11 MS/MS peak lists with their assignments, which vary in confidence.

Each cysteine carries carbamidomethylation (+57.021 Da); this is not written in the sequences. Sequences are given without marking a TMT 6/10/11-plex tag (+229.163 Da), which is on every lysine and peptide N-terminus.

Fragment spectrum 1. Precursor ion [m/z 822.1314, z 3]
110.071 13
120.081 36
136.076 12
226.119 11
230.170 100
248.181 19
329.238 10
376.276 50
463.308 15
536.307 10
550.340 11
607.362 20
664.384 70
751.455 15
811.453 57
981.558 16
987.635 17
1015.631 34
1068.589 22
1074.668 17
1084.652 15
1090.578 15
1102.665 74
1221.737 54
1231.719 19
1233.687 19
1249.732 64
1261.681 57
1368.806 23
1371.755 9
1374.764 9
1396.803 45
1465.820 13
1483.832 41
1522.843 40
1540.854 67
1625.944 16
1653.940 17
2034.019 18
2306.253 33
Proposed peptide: VKNSQSFFSGLFGGSSK - high
Fragment matches:
376.276  y1
463.308  y2
550.340  y3
607.362  y4
664.384  y5
811.453  y6
981.558  y8
1068.589  y9
329.238  b1
1015.631  b5
1102.665  b6
1249.732  b7
1396.803  b8
1483.832  b9
1540.854  b10
1653.940  b11
1084.652  b6-H2O
1231.719  b7-H2O
1465.820  b9-H2O
1522.843  b10-H2O
987.635  a5
1074.668  a6
1221.737  a7
1368.806  a8
1625.944  a11
120.081  Imm-F
230.170  whole tag

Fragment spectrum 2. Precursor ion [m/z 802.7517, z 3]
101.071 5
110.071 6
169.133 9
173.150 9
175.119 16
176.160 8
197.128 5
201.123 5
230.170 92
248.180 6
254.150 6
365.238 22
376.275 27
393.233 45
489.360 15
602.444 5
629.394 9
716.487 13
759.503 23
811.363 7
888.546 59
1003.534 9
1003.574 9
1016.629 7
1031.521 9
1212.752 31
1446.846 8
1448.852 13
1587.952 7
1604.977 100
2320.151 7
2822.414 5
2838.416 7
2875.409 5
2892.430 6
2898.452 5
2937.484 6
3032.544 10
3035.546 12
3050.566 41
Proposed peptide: ESLQDTQPVGVLVDCCK - low
Fragment matches:
376.275  y1
811.363  y4
1031.521  b7
101.071  Imm-Q
230.170  whole tag

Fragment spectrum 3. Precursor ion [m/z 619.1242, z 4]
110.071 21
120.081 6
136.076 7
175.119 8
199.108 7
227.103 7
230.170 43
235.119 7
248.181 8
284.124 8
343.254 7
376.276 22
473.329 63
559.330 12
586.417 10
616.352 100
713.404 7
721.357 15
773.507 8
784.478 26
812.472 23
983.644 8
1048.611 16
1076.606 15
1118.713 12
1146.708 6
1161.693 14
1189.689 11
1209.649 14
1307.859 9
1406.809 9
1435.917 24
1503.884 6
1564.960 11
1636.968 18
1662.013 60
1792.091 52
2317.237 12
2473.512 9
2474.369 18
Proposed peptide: LPEGPVSEGAGLKGHLPK - fairly high
Fragment matches:
376.276  y1
473.329  y2
586.417  y3
1307.859  y8
1435.917  y10
1564.960  y11
343.254  b1
284.124  internal PEG
110.071  Imm-H
230.170  whole tag

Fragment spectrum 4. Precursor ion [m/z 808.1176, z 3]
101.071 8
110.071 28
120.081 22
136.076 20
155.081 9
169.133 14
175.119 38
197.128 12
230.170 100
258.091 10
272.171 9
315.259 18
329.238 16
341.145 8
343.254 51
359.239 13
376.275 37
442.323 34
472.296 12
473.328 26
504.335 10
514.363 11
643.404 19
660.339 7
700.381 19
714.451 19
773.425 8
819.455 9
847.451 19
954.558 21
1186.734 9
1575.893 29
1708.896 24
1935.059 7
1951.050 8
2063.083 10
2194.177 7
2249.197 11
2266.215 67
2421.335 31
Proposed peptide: LENGGFPYEKDLIEAIR - high
Fragment matches:
175.119  y1
359.239  y3
714.451  y6
1186.734  y8
1575.893  y11
1951.050  y15
343.254  b1
472.296  b2
700.381  b5
847.451  b6
1708.896  b11
1935.059  b13
315.259  a1
819.455  a6
120.081  Imm-F
136.076  Imm-Y
230.170  whole tag

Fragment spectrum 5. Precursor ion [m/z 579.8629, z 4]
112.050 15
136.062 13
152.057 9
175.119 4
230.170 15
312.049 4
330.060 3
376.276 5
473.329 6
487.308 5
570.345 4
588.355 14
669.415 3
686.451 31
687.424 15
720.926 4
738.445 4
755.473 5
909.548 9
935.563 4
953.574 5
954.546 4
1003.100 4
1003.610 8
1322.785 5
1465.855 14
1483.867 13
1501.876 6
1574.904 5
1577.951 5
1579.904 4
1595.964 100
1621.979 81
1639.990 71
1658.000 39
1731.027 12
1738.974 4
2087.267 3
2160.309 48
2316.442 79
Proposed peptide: EAQKETIKDLPK - fairly high
Fragment matches:
376.276  y1
473.329  y2
1731.027  b9
2316.442  prec
230.170  whole tag

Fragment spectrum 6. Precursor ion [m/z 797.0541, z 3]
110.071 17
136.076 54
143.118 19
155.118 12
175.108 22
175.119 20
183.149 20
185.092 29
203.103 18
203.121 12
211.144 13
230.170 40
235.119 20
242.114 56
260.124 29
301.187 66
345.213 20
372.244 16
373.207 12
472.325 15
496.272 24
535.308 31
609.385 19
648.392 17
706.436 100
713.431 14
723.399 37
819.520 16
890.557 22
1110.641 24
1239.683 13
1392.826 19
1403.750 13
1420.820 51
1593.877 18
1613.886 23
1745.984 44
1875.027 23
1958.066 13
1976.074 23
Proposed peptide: EHINLGCDMDFDIAGPSIR - low
Fragment matches:
175.119  y1
713.431  y7
496.272  b2
723.399  b4
110.071  Imm-H
230.170  whole tag

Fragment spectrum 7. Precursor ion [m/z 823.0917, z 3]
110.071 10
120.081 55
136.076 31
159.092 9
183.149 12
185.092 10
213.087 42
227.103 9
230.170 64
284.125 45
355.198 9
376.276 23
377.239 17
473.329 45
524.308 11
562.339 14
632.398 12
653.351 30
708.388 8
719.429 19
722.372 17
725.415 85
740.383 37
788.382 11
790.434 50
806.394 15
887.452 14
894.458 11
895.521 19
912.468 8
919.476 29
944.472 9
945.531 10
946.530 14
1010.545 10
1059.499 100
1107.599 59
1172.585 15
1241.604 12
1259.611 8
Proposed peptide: TDCLSLPSFENAIPMGEK - fairly high
Fragment matches:
376.276  y1
562.339  y3
790.434  y5
806.394  b5
919.476  b6
788.382  b5-H2O
120.081  Imm-F
230.170  whole tag

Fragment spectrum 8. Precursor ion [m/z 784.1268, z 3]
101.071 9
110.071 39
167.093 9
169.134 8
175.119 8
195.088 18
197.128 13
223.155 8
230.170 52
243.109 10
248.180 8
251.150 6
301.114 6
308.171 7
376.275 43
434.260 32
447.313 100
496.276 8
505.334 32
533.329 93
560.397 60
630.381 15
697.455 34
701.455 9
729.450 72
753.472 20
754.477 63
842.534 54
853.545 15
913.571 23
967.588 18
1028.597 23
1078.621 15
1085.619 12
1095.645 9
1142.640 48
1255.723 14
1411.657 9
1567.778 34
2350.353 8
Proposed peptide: FGVPVIADGGIQNVGHIAK - high
Fragment matches:
376.275  y1
447.313  y2
560.397  y3
697.455  y4
754.477  y5
853.545  y6
967.588  y7
1095.645  y8
434.260  b2
533.329  b3
630.381  b4
729.450  b5
842.534  b6
913.571  b7
1028.597  b8
1085.619  b9
1142.640  b10
1255.723  b11
1078.621  y8-NH3
505.334  a3
701.455  a5
2350.353  prec
167.093  internal GH-CO
169.134  internal VP-CO
195.088  internal GH
197.128  internal VP
223.155  internal HI-CO
243.109  internal QN
251.150  internal HI
301.114  internal ADGG
308.171  internal GHI
496.276  internal PVIAD
101.071  Imm-Q
110.071  Imm-H
230.170  whole tag

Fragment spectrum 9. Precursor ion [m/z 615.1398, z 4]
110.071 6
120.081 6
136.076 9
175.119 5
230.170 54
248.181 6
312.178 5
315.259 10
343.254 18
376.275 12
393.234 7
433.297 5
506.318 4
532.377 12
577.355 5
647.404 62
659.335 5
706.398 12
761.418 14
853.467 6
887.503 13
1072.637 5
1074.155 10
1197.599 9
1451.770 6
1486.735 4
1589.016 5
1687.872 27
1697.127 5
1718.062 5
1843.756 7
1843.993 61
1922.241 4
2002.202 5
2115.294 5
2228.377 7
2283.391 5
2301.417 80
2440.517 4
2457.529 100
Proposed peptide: LINAVELKKPQCK - fairly high
Fragment matches:
376.275  y1
761.418  y4
1589.016  y7
1718.062  y8
2002.202  y11
2115.294  y12
343.254  b1
1697.127  b9
1922.241  b11
315.259  a1
2457.529  prec
230.170  whole tag

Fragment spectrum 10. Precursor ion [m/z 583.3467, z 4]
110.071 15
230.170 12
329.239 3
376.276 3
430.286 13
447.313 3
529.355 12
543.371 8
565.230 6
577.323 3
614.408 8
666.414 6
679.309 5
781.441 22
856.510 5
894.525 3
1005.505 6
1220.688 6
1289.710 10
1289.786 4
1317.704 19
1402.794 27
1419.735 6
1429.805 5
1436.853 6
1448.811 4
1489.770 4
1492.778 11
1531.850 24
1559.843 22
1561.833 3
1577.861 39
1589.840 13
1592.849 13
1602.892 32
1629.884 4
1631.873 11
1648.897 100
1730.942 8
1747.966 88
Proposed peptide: SLVHDLFQKVEEAK - high
Fragment matches:
376.276  y1
447.313  y2
1289.786  y7
1436.853  y8
430.286  b2
529.355  b3
666.414  b4
781.441  b5
894.525  b6
110.071  Imm-H
230.170  whole tag

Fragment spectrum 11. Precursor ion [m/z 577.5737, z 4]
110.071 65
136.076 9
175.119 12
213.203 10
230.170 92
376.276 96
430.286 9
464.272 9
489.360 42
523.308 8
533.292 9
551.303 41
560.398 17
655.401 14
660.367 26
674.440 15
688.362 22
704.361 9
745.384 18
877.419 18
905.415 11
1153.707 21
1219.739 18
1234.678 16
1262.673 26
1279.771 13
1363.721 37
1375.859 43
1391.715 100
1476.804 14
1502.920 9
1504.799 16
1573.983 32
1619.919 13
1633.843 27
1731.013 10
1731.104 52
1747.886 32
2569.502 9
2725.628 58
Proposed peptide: FSSHGCKELENALK - high
Fragment matches:
376.276  y1
489.360  y2
560.398  y3
674.440  y4
523.308  y7 2+
1619.919  y10
464.272  b2
551.303  b3
688.362  b4
745.384  b5
905.415  b6
1262.673  b7
1391.715  b8
1504.799  b9
1633.843  b10
1747.886  b11
533.292  b3-H2O
660.367  a4
877.419  a6
1234.678  a7
1363.721  a8
1476.804  a9
704.361  internal GCKE
110.071  Imm-H
230.170  whole tag

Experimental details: The analysed material came from Homo sapiens. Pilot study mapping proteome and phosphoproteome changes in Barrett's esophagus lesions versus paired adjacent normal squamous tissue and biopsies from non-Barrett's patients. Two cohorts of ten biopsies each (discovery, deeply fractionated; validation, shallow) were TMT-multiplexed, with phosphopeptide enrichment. The peptides come from proteins digested with trypsin. Mass spectrometer used: Q Exactive HF-X. Fragment peaks have been charge-reduced to 1+ wherever their charge could be determined.